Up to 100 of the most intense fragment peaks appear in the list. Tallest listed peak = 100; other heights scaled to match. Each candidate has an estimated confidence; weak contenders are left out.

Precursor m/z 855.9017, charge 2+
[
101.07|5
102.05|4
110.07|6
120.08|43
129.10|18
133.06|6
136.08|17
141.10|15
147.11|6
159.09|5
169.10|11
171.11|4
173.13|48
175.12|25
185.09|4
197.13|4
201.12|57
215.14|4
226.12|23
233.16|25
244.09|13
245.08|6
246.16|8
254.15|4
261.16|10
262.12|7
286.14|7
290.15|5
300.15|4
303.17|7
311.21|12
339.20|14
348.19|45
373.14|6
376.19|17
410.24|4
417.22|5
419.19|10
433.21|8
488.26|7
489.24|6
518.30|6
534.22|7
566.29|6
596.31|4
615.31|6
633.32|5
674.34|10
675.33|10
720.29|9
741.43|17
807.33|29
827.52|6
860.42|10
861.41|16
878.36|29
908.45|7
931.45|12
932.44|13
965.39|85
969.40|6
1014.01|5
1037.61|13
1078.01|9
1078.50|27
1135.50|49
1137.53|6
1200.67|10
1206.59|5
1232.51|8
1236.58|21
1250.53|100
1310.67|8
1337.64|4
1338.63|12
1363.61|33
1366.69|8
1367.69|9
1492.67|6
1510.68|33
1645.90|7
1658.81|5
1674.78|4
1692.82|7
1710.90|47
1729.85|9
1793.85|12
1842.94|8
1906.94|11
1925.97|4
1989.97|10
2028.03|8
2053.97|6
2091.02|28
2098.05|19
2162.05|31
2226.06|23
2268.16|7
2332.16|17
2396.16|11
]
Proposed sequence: TVFIDGLSASWDEDR
Probability correct: 99%
Molecular formula: C75H111N19O27 | Precursor error: -0.5 ppm | Explained intensity: 49% | Bonds covered: 13 of 14 | Stretches of unproven order: T1-V2
Interpreted peaks:
175.12 y1
290.15 y2
419.19 y3
534.22 y4
720.29 y5
807.33 y6
878.36 y7
965.39 y8
1135.50 y10
1250.53 y11
1363.61 y12
1510.68 y13
201.12 b2
348.19 b3
633.32 b6
1232.51 y11-H2O
1492.67 y13-H2O
615.31 b6-H2O
173.13 a2
171.11 int(GL)
233.16 int(FI-CO)
245.08 int(DE)
261.16 int(FI)
286.14 int(IDG)
376.19 int(FID)
433.21 int(FIDG)
102.05 Imm-E
120.08 Imm-F
159.09 Imm-W

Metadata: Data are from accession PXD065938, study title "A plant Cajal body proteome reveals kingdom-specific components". The origin of the sample is Nicotiana benthamiana. The sample: material: leaf nuclear fractions and isolated Cajal bodies; extract: fluorescence-activated sorted nuclei and particles, crosslink reversed; method: label-free, Orbitrap Exploris 480, top20 HCD; pooled peak list. The enzyme used for digestion was trypsin. Where isotope peaks gave a fragment's charge, it was converted to its singly charged m/z.